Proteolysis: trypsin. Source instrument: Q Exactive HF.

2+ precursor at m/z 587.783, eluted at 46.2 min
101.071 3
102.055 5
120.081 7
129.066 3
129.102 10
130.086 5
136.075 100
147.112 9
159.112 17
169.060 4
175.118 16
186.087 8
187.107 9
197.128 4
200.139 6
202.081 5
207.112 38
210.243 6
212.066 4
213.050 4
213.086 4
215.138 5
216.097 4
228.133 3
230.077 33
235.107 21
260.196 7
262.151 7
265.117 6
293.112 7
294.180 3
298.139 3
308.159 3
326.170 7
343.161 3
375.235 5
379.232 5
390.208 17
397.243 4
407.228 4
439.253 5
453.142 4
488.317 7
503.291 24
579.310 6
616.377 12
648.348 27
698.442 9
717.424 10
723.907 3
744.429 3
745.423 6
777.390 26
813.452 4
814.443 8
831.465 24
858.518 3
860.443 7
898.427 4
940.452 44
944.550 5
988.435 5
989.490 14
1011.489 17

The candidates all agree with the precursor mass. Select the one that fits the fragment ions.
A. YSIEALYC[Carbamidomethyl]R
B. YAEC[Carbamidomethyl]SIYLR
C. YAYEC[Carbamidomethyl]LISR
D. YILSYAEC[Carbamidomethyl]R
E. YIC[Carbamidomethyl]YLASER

Answer: C, YAYEC[Carbamidomethyl]LISR.

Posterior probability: 99%
Interpreted peaks:
* 102.055 = immonium E
* 136.075 = immonium Y
* 175.118 = y1
* 207.112 = a2
* 235.107 = b2
* 262.151 = y2
* 265.117 = YE-CO internal
* 293.112 = YE internal
* 375.235 = y3
* 453.142 = YEC[Carbamidomethyl] internal
* 488.317 = y4
* 648.348 = y5
* 777.390 = y6
* 940.452 = y7
* 1011.489 = y8